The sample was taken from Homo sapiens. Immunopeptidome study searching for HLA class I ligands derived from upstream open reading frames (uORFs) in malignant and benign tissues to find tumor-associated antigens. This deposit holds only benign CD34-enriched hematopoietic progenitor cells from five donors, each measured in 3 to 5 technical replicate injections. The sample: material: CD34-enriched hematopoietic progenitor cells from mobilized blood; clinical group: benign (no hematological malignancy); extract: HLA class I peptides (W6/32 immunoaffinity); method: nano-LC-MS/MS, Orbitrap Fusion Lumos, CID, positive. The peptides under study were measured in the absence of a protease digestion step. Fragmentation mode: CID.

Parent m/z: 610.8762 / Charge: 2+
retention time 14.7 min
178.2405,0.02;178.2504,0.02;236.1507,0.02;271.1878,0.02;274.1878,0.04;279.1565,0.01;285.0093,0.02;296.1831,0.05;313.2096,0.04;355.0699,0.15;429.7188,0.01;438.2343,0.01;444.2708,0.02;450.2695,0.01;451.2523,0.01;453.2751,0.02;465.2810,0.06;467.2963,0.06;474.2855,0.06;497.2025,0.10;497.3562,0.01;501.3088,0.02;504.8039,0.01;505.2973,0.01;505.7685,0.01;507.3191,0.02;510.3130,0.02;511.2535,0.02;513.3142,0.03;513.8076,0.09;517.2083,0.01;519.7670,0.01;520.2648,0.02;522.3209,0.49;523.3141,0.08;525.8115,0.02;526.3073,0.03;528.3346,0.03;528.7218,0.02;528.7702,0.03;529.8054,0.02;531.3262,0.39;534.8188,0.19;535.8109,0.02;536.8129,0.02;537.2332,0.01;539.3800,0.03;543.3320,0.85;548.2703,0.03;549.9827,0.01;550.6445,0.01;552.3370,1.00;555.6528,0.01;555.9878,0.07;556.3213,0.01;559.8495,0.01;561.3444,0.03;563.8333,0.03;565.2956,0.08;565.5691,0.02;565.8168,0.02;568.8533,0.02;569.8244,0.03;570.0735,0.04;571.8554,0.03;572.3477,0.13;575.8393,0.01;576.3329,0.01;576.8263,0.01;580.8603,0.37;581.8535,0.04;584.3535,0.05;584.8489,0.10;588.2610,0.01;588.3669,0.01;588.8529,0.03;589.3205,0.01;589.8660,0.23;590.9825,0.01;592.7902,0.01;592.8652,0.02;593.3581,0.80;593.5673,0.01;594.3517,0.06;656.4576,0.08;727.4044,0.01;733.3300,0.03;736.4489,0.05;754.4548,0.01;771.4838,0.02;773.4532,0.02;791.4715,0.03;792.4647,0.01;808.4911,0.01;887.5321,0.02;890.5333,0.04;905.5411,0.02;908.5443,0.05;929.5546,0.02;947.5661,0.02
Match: RRHDLLRRV
Probability: 0.99
Modifications: none | Elemental formula: C51H93N23O12 | Theoretical neutral mass: 1219.7374 Da | Share of listed intensity explained: 36% | Bond coverage: 6 of 8 | From protein: FAS-associated death domain protein (FADD, Q13158) | Observed mass: 1219.738 Da | Order taken from the database: none
Ion assignments:
274.1878: y(2)
296.1831: b(2)-NH3
313.2096: b(2)
450.2695: b(3)
465.2810: b(7)-H2O^2
474.2855: b(7)^2
539.3800: internal LLRR
543.3320: b(8)-H2O^2
548.2703: b(4)-NH3
552.3370: b(8)^2
565.2956: b(4)
656.4576: y(5)
754.4548: y(6)-NH3
771.4838: y(6)
773.4532: b(6)-H2O
791.4715: b(6)
890.5333: y(7)-H2O
908.5443: y(7)
929.5546: b(7)-H2O
947.5661: b(7)